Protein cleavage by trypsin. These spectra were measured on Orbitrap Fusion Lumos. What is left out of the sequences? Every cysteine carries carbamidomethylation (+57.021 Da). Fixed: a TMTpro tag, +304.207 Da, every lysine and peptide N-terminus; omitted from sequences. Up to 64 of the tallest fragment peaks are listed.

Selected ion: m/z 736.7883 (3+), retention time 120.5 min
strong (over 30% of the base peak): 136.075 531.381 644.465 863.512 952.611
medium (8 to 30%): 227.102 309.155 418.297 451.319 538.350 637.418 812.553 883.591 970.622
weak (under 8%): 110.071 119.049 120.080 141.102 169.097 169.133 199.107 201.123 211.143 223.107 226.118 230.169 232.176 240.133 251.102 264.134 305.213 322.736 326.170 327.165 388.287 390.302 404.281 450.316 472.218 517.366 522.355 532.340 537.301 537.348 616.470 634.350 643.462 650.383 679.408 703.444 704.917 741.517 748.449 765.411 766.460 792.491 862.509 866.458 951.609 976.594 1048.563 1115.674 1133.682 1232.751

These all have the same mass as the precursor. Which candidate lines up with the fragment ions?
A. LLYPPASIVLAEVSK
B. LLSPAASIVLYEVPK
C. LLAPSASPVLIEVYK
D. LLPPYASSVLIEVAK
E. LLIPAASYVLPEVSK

E, peptide LLIPAASYVLPEVSK. b and y ions that find a matching peak: 6 for A, 3 for B, 3 for C, 5 for D and 15 for E.

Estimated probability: 99%
Annotation: y1 +K = 451.32; y2 +S = 538.35; y3 +V = 637.42; y4 +E = 766.46; y5 +P = 863.51; y6 +L = 976.59; b1 +L = 418.30; b2 +L = 531.38; b3 +I = 644.47; b4 +P = 741.52; b5 +A = 812.55; b6 +A = 883.59; b7 +S = 970.62; b8 +Y = 1133.68; b9 +V = 1232.75; y4-18 = 748.45; b7-18 = 952.61; b8-18 = 1115.67; a1 = 390.30; a3 = 616.47; int. PA-28 = 141.10; int. PA = 169.10; int. PE-28 = 199.11; int. IP = 211.14; int. SY-28 = 223.11; int. PE = 227.10; int. PAA = 240.13; int. SY = 251.10; int. PEV = 326.17; int. PAAS = 327.17; Imm-Y = 136.08; whole tag = 305.21